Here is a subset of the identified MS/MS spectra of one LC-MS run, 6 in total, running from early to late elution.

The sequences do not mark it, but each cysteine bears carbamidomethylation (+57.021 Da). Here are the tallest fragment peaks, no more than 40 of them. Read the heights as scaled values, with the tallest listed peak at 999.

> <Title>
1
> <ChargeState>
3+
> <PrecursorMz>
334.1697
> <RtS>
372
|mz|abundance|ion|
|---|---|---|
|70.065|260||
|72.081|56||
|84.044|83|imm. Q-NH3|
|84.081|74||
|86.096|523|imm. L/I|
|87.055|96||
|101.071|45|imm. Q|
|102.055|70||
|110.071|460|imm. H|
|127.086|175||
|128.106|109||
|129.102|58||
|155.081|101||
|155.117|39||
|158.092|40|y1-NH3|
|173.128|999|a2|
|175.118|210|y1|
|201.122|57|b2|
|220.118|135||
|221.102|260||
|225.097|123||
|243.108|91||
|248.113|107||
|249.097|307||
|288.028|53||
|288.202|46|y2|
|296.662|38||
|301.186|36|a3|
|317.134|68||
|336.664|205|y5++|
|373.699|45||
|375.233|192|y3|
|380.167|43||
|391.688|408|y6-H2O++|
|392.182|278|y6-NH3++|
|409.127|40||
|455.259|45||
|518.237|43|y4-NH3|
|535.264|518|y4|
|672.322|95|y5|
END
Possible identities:
1. SIQHCSIR (0.99)

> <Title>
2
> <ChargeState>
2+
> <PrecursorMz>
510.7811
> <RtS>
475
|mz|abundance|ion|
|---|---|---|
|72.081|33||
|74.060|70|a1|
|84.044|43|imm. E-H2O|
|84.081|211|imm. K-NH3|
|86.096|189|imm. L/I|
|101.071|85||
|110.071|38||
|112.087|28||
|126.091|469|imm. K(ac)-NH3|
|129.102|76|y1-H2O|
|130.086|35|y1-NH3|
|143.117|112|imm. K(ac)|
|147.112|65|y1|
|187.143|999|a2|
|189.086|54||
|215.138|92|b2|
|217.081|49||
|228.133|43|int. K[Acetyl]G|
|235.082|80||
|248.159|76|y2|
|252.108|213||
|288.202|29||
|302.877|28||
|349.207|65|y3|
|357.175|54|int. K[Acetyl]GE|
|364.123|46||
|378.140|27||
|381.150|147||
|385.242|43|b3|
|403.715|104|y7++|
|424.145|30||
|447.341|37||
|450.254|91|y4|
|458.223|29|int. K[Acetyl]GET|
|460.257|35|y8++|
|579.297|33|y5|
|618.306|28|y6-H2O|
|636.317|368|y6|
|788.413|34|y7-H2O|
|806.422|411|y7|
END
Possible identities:
1. TLK[Acetyl]GETTTK (0.99)

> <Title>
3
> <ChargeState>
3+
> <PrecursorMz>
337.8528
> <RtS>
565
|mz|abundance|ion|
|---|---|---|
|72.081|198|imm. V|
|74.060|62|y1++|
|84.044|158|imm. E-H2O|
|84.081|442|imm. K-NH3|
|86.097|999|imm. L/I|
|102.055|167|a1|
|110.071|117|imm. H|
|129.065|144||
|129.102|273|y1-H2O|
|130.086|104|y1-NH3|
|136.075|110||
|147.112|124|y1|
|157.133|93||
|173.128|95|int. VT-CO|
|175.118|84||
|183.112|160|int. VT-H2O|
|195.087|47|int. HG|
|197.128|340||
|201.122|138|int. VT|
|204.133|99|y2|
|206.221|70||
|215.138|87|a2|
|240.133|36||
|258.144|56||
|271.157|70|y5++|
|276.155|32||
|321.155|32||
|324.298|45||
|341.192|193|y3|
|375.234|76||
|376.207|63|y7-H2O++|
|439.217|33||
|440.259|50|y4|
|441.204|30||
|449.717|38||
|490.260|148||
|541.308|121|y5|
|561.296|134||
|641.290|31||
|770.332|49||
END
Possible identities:
1. EIEVTVHGK (0.99)

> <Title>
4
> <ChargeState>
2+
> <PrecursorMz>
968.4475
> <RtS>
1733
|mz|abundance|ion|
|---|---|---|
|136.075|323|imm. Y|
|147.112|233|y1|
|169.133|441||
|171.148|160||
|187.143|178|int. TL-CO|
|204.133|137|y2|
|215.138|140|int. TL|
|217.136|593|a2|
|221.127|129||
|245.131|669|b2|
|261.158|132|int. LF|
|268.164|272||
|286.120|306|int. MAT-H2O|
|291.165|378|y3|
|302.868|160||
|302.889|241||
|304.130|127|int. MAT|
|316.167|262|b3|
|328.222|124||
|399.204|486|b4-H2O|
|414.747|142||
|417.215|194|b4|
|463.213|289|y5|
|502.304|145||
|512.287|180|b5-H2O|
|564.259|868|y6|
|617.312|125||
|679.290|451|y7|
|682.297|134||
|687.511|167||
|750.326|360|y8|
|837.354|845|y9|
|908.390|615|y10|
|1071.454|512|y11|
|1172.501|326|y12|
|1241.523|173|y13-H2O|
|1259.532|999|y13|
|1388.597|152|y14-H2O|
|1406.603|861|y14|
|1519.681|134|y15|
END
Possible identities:
1. LMATLFSTYASADTGDSGK (0.99)

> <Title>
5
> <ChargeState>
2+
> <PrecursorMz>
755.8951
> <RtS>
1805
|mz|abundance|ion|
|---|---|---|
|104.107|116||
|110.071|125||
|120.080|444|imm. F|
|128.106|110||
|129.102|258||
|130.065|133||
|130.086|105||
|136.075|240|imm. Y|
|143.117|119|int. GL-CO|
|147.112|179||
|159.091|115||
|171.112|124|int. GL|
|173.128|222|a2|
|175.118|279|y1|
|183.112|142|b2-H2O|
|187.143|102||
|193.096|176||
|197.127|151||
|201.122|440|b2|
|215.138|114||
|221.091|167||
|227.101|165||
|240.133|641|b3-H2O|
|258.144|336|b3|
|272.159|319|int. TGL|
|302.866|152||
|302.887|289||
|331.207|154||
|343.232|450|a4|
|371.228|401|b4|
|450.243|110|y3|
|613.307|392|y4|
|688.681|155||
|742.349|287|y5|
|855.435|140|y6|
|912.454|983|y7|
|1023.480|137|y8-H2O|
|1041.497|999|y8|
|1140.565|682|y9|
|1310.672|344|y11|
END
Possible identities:
1. VTGLVEGLEYQFR (0.99)

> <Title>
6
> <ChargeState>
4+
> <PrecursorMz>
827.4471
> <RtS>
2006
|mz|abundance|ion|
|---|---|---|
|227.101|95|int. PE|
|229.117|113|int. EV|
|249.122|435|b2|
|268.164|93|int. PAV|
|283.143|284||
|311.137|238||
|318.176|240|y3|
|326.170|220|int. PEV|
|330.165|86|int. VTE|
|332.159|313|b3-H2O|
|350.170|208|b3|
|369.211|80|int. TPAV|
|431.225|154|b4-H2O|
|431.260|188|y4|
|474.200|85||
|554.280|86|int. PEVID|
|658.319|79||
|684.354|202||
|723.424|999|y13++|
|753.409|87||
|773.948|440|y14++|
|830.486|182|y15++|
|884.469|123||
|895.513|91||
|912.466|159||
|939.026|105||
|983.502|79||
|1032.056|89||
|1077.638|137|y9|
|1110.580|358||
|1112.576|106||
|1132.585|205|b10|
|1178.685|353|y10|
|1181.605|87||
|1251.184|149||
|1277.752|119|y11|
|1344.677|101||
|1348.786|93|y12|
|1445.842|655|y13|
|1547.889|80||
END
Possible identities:
1. TFTVTEKPEVIDASELTPAVTTYK[Acetyl]LVINGK (0.90)

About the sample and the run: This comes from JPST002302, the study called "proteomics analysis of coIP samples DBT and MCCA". Sample source (organism): Mus musculus. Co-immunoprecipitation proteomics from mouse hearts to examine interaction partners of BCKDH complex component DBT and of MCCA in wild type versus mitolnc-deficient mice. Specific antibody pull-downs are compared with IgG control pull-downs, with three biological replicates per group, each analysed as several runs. Recorded for this sample: treatment: anti-DBT antibody pull-down. Proteolysis: trypsin. Instrument used: Q Exactive. Fragmentation used: HCD.